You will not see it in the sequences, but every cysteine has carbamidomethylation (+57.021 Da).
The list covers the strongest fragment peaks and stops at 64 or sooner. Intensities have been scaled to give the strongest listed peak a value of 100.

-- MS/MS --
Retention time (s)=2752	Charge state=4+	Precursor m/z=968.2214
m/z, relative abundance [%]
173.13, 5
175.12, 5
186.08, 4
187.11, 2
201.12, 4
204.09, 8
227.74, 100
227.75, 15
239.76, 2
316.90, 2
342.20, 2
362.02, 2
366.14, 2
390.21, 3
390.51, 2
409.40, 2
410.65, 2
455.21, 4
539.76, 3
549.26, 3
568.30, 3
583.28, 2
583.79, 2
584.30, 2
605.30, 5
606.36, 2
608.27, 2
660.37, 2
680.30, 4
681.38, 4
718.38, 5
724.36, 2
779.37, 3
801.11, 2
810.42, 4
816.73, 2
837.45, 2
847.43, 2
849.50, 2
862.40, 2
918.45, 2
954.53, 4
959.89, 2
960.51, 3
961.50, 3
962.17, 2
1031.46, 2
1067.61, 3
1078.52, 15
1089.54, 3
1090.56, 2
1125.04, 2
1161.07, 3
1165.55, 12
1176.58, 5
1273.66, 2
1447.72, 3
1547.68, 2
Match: DPLELLEGGGQGAGGAQADVGSQDLSTGLSELEINTSQR
Probability correct: 90%
Alternatives: -
Molecular formula: C159H261N47O65 | Precursor mass error: +0.1 ppm | Bonds covered: 14 of 38 | Observed mass: 3868.856 Da
Assignments: 175.12 y1; 390.21 y3; 455.21 b4; 568.30 b5; 605.30 y5; 681.38 b6; 718.38 y6; 724.36 y13²⁺; 810.42 b7; 847.43 y7; 960.51 y8; 1089.54 y9; 1125.04 y21²⁺; 1176.58 y10; 1447.72 y13

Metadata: Digestion protease: trypsin. How were the ions fragmented? By HCD.